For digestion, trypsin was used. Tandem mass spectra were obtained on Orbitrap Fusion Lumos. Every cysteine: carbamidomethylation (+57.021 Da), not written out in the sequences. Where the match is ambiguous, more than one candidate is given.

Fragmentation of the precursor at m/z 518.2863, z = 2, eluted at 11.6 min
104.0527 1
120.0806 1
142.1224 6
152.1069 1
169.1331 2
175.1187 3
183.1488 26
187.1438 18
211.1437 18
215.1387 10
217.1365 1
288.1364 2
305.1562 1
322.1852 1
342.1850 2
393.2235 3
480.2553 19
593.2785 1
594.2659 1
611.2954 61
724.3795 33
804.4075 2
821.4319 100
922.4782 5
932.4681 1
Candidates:
* ITPLMSAFR (prob. 0.99)
Formula: C47H78N12O12S; Bond coverage: 8 of 8; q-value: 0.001; Measured neutral mass: 1034.558 Da
Ion assignments: 175.1187 y1; 322.1852 y2; 393.2235 y3; 480.2553 y4; 611.2954 y5; 724.3795 y6; 821.4319 y7; 922.4782 y8; 215.1387 b2; 305.1562 y2-NH3; 594.2659 y5-NH3; 804.4075 y7-NH3; 187.1438 a2; 183.1488 int. PL-CO; 211.1437 int. PL; 342.1850 int. PLM; 104.0527 imm. M; 120.0806 imm. F